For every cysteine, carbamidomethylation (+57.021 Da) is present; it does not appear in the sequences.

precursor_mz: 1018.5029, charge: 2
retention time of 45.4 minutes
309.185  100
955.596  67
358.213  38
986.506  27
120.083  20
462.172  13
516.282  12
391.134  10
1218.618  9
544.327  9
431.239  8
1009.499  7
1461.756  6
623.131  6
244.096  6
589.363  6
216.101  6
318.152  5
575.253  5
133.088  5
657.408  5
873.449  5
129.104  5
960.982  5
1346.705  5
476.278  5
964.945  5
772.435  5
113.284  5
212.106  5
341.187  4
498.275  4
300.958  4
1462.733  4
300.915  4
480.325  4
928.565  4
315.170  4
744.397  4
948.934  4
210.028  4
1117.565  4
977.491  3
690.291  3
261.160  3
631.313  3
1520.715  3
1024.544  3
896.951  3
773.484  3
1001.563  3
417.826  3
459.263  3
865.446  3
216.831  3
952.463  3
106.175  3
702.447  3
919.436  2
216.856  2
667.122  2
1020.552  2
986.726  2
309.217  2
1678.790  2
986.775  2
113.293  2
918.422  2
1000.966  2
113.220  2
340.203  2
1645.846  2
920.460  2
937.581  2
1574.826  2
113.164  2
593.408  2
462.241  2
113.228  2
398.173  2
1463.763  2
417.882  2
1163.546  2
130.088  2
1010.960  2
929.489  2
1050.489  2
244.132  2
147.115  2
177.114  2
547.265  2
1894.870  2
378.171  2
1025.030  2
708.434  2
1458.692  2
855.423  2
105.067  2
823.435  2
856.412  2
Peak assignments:
129.10: y1-H2O
130.09: y1-NH3
147.12: y1
216.10: a2
244.10: b2
244.13: y2-NH3
261.16: y2
340.20: y3-H2O
341.19: y3-NH3
358.21: y3
391.13: b3
398.17: b4-CH4SO
459.26: y4
462.17: b4
498.28: y5-H2O
516.28: y5
575.25: b5
631.31: y6
690.29: b6
744.40: y7
823.44: y15(2+)
855.42: y8-H2O
856.41: y8-NH3
873.45: y8
896.95: y16(2+)
919.44: b8
952.46: y17-NH3(2+)
960.98: y17(2+)
986.51: parent-CH4SO(2+)
1009.50: parent-H2O(2+)
1050.49: b9
1117.57: y10
1163.55: b10
1218.62: y11
1346.71: y12
1461.76: y13
1520.72: b13
1574.83: y14
1645.85: y15
1678.79: b15
Best hit: DQM[Oxidation]AIDKTMIELDGTPNK
P(correct): 99%
Modified residues: oxidation on M3 | Backbone bonds with an ion: 17 of 17 | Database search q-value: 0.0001 | Neutral mass: 2034.991 Da

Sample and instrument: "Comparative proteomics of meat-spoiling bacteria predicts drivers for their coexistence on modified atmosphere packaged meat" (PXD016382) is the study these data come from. Recorded for this sample: material: bacterial cells; medium: meat simulation medium; time: exponential growth phase. Enzyme used for proteolysis: trypsin. Acquisition: HCD on Q Exactive HF-X.